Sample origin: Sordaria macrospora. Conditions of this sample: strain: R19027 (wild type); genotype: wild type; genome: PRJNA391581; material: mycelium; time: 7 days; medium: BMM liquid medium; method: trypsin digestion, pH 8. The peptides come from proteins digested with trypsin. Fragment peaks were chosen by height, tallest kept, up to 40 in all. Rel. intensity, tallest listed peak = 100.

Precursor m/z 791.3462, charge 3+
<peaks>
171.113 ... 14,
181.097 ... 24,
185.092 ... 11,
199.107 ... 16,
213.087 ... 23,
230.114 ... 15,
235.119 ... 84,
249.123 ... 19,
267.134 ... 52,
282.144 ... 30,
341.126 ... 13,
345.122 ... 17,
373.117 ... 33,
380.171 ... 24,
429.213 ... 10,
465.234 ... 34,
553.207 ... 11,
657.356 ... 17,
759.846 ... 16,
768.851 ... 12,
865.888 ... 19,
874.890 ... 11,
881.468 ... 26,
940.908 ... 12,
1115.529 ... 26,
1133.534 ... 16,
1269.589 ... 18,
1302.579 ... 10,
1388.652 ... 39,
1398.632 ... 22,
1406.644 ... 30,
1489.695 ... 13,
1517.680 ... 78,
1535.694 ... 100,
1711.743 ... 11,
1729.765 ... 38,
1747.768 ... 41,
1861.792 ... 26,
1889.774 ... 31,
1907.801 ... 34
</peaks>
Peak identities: 267.13 = y2+ +TF; 465.23 = y4+ +PT; 235.12 = b2+ +HP; 881.47 = b7+; 1406.64 = b12+; 1535.69 = b13+ +E; 1747.77 = b15+ +PD; 1907.80 = b16+ +C(+57.02); 249.12 = y2-H2O+; 380.17 = b3-H2O+; 1388.65 = b12-H2O+; 1517.68 = b13-H2O+; 1729.77 = b15-H2O+; 1889.77 = b16-H2O+; 171.11 = internal-PT-CO; 181.10 = internal-PT-H2O; 185.09 = internal-PD-CO; 199.11 = internal-PT; 213.09 = internal-PD; 373.12 = internal-PDC(+57.02)
First choice: HPYLAIWHDASDEPDC(+57.02)PTTF
Chance of being right: 90%
Mods: carbamidomethylation on C16; Formula: C107H146N26O34S; Error: -2.0 ppm; Intensity explained: 70%; Backbone bonds with an ion: 7 of 19; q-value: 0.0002; Organism: Sordaria macrospora; Observed mass: 2371.017 Da; Termini: one end was not made by the enzyme